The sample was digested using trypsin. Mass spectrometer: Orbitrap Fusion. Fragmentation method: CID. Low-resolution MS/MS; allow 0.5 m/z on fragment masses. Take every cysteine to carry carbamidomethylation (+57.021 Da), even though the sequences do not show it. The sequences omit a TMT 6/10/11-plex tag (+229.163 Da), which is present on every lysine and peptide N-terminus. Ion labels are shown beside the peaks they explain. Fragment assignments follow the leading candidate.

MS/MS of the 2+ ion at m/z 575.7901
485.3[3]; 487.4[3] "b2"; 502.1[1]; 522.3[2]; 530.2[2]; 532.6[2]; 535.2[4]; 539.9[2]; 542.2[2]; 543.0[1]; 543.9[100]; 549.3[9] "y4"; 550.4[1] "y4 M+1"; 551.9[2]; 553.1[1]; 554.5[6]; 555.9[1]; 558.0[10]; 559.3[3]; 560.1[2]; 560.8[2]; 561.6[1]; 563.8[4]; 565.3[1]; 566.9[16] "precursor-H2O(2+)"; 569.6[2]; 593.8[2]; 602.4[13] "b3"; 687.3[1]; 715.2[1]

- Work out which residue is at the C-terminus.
  R, that is, arginine.

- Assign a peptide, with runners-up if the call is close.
  QEDIM(+15.99)NR
Conf.: 0.98

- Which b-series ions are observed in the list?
  b2 and b3.

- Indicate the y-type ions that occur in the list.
  y4.

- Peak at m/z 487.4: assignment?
  The annotation at m/z 487.4 is b2, which stands for the first 2 residues (QE), charge 1+.